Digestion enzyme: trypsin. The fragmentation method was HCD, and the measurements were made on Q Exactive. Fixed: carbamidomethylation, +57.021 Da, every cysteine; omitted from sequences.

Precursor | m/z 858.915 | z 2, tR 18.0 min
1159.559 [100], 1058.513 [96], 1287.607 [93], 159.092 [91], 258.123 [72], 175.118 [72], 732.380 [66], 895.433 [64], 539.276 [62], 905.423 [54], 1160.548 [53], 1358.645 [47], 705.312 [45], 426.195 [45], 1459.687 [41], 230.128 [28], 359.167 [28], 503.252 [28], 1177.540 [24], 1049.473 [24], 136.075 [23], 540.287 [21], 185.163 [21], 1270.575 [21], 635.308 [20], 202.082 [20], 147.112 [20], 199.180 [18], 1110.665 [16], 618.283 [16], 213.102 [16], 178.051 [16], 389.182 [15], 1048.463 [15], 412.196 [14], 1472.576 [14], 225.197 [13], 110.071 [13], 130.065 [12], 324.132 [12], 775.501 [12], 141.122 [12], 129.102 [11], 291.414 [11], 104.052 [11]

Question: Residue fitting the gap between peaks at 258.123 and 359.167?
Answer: Spacing 101.044 -> threonine (T), residue mass 101.048.

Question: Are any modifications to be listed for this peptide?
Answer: No modification to report.

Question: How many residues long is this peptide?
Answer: Length: 14 residues.

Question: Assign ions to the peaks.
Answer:
  1159.559 y9
  1058.513 y8
  1287.607 y10
  159.092 immonium W
  258.123 b2
  175.118 y1
  732.380 y6
  895.433 y7
  1358.645 y11
  1459.687 y12
  230.128 a2
  359.167 b3
  136.075 immonium Y
  1270.575 y10-NH3
  635.308 y10-H2O²⁺
  412.196 b4-H2O

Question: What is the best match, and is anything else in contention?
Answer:
- WATAQTYYSEILDR, 99%

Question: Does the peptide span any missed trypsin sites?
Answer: Zero.

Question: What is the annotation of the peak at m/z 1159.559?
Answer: The peak at m/z 1159.559 is y9: the last 9 residues (TYYSEILDR), charge 1+.